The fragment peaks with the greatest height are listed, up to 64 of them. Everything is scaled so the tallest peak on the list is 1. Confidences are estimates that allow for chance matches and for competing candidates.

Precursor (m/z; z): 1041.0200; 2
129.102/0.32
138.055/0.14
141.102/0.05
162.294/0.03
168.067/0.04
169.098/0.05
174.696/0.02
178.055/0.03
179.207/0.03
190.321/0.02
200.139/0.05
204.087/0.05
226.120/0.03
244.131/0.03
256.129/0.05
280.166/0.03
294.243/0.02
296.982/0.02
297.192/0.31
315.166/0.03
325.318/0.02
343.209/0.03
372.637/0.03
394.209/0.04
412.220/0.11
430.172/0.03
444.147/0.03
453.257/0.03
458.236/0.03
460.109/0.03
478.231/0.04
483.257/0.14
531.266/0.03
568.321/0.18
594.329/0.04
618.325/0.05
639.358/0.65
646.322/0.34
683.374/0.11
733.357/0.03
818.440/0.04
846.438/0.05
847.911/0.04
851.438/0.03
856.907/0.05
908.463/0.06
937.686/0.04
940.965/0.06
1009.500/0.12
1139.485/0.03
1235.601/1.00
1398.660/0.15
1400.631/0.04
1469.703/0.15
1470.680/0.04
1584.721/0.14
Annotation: 343.209 y3 +RPA | 568.321 y5 +PQ | 639.358 y6 +A | 851.438 y8 +PD | 908.463 y9 +G | 1009.500 y10 +T | 1235.601 y12 +PE | 1398.660 y13 +Y | 1469.703 y14 +A | 1584.721 y15 +D | 856.907 y16 2+ +K | 940.965 y18 2+ +PA | 683.374 b7 | 846.438 b8 +Y | 169.098 y2-H2O | 453.257 y4-H2O | 847.911 y16-H2O 2+ | 280.166 b3-H2O | 594.329 b6-H2O | 818.440 a8 | 200.139 int AK | 226.120 int PQ | 244.131 int KD | 256.129 int SPA | 297.192 int PAK | 315.166 int AKD | 412.220 int PAKD | 478.231 int KDAY | 483.257 int PAKDA | 646.322 int PAKDAY
Rank 1: LSPAKDAYPETGPDAPQRPA, firm, 99%
Error: +1.4 ppm
Matched intensity: 77%
Source protein: CKLF-like MARVEL transmembrane domain-containing protein 1 (CMTM1, Q8IZ96)
Position in protein: 150-169
Neutral mass: 2080.025 Da
Residues the ladder does not order: L1-S2, P3-A4, P9-E10, P13-D14, P16-Q17, R18-A20

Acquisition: This one is from Homo sapiens. Sample details: material: ejaculated spermatozoa. Fragmentation technique: HCD.